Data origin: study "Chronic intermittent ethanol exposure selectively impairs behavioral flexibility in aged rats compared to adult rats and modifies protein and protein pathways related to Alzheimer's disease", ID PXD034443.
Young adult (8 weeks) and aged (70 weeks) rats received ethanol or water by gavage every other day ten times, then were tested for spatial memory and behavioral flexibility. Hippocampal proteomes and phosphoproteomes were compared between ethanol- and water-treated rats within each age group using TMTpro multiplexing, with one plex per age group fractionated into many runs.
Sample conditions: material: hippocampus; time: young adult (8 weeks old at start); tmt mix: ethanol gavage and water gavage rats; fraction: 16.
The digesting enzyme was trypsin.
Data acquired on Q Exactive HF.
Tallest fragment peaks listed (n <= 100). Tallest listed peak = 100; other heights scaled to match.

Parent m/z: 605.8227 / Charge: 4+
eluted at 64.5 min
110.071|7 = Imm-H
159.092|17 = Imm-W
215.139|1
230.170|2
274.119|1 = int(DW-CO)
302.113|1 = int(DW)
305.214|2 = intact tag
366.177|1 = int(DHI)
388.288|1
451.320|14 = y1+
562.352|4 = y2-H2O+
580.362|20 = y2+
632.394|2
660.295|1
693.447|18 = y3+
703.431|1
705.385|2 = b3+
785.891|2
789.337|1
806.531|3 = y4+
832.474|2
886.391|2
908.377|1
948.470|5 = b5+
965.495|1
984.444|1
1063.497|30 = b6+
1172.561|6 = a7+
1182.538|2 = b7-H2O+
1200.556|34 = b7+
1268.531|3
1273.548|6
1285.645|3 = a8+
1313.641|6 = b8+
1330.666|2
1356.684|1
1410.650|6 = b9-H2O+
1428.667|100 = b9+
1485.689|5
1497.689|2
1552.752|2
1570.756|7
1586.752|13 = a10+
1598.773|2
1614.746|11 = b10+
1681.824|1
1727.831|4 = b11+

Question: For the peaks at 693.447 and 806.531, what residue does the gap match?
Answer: The residue matching the gap of 113.084 is leucine or isoleucine (L/I), residue mass 113.084.

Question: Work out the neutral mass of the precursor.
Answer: With 1.00728 as the proton mass, (m/z − 1.00728) × 4 = 2419.262 Da.

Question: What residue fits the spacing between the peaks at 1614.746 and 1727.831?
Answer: The residue matching the gap of 113.085 is leucine or isoleucine (L/I), residue mass 113.084.

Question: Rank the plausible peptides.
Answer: (tmtpro)-ERDQDDHIDWLLEK(tmtpro)
Confidence: confident

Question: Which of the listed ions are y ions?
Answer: y1, y2, y3 and y4.

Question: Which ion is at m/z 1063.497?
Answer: That's b6+ at m/z 1063.497, in other words the first 6 residues (ERDQDD), charge 1+.

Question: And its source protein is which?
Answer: Vacuolar protein sorting-associated protein 41 homolog (Vps41, A0A8I5ZWM9), residues 375 to 388 (not unique: other genes encoding it, 1).